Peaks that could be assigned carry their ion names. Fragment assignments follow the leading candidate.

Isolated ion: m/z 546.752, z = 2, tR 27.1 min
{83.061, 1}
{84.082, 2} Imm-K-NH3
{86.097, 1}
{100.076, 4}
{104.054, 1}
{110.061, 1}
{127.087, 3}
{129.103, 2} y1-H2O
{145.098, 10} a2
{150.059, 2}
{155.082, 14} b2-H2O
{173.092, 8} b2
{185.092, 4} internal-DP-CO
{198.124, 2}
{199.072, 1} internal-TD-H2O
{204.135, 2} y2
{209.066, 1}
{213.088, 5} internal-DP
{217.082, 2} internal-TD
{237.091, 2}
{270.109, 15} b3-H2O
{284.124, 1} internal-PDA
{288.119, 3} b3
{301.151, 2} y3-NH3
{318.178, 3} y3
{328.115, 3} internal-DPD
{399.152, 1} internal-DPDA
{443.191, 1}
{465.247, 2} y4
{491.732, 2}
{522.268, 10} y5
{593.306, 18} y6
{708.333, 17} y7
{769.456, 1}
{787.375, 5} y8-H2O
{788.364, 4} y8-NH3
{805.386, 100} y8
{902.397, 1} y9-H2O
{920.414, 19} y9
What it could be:
- ATDPDAGFNGK	confident
Chemical formula: C46H69N13O18
Intensity explained: 92%
Bonds covered: 8 of 10
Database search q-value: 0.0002
Protein: Protocadherin Fat 2 (FAT2, Q9NYQ8)
Protein's organism: Homo sapiens
Neutral mass: 1091.489 Da

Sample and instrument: The sample is from Homo sapiens. Sample conditions: material: ovarian tumor tissue; clinical group: high-grade serous ovarian carcinoma; extract: MHC class I immunoprecipitated peptides (W6/32). The peptides were measured without protease digestion. Which instrument? Q Exactive HF.